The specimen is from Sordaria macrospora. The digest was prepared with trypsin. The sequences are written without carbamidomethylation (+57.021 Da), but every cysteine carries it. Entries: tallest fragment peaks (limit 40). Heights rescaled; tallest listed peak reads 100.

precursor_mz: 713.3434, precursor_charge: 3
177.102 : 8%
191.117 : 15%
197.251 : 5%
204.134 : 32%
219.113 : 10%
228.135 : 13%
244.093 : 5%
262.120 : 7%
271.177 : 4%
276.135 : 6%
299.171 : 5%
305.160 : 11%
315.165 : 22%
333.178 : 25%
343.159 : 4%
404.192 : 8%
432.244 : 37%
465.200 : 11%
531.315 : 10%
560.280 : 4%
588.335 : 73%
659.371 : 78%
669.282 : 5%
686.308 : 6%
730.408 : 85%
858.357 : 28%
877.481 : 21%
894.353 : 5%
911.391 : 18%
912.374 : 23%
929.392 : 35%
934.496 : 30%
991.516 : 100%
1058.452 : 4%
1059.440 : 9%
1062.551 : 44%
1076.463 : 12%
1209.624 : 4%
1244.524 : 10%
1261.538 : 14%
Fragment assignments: y(2) +GK at 204.134, y(3) +E at 333.178, y(4) +V at 432.244, y(5) +V at 531.315, y(6) +G at 588.335, y(7) +A at 659.371, y(8) +A at 730.408, y(9) +F at 877.481, y(10) +G at 934.496, y(11) +G at 991.516, y(12) +A at 1062.551, y(13) +F at 1209.624, b(2) +IN at 228.135, b(3) +D at 343.159, b(7) at 686.308, b(9) +GD at 858.357, b(10) +A at 929.392, b(11) +F at 1076.463, b(14) +AGG at 1261.538, b(7)-NH3 at 669.282, b(10)-H2O at 911.391, b(10)-NH3 at 912.374, b(11)-H2O at 1058.452, b(11)-NH3 at 1059.440, b(14)-NH3 at 1244.524, a(3) at 315.165, int AF-CO at 191.117, int AF at 219.113, int AGD at 244.093, int GGF at 262.120, int FAG at 276.135, int AAGV at 299.171
Putative peptide: INDTNGAGDAFAGGFAAGVVEGK, 0.99
Mods: none; Chemical formula: C92H140N26O33; Precursor mass error: +0.4 ppm; Explained intensity: 93%; Bond coverage: 16 of 22; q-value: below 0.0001; Taxon: Sordaria macrospora; Residues the ladder does not order: I1-N2, T4-A7, G8-D9, G22-K23